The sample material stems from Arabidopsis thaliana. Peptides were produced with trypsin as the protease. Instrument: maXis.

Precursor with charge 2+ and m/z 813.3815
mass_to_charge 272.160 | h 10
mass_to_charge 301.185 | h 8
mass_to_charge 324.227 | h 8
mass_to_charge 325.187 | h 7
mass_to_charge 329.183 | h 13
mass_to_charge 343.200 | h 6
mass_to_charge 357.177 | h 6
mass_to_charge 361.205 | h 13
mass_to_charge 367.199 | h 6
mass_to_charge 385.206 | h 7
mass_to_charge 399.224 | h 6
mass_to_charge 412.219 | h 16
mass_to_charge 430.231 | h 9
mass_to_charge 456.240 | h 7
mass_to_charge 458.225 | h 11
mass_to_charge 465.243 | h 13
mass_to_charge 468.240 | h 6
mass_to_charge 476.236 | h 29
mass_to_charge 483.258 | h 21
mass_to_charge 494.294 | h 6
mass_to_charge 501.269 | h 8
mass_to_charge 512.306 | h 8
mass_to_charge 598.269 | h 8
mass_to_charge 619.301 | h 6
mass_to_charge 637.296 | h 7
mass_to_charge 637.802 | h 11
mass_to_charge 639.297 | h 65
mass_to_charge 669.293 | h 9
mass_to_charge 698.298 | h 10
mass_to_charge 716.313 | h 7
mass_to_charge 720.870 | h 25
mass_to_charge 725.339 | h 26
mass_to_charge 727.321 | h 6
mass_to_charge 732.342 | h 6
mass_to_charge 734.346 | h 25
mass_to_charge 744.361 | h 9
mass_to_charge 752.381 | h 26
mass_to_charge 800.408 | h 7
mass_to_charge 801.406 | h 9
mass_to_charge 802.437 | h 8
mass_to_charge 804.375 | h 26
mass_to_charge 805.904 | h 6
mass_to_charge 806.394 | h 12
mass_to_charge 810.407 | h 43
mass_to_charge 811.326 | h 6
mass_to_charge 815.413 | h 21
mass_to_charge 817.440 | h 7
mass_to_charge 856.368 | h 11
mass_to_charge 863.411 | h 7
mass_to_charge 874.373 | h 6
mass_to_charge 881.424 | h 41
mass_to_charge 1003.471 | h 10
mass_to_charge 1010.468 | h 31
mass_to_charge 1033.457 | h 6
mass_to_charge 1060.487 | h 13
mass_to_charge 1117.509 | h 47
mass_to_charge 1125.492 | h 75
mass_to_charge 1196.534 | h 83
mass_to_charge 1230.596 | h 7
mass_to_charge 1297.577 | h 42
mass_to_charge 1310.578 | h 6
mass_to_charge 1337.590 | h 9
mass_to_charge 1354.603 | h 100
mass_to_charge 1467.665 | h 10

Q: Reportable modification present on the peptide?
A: Modifications to report: none.

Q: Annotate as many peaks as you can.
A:
361.21,y3
476.24,y4
639.30,y5
752.38,y6
881.42,y7
1010.47,y8
1125.49,y9
1196.53,y10
1297.58,y11
1354.60,y12
1467.67,y13
734.35,y13(2+)
272.16,b3
329.18,b4
430.23,b5
501.27,b6
874.37,b9
343.20,y3-H2O
458.23,y4-H2O
863.41,y7-H2O
1337.59,y12-NH3
669.29,y12-NH3(2+)
725.34,y13-H2O(2+)
412.22,b5-H2O
483.26,b6-H2O
727.32,b8-H2O
856.37,b9-H2O
301.19,a4
804.38,parent-H2O(2+)

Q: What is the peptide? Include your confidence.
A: SALGTADEEIYDDVK [almost certain, 99%]

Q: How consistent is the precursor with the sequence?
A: From the calculated m/z, 813.3807, an error of +1.0 ppm follows.

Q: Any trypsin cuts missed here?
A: Zero.

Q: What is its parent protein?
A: 26S proteasome non-ATPase regulatory subunit 1 homolog A (RPN2A, O48844), residues 495 to 509 (other genes whose proteins hold it: 2).

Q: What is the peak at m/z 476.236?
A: m/z 476.236 = y4; the last 4 residues (DDVK), charge 1+.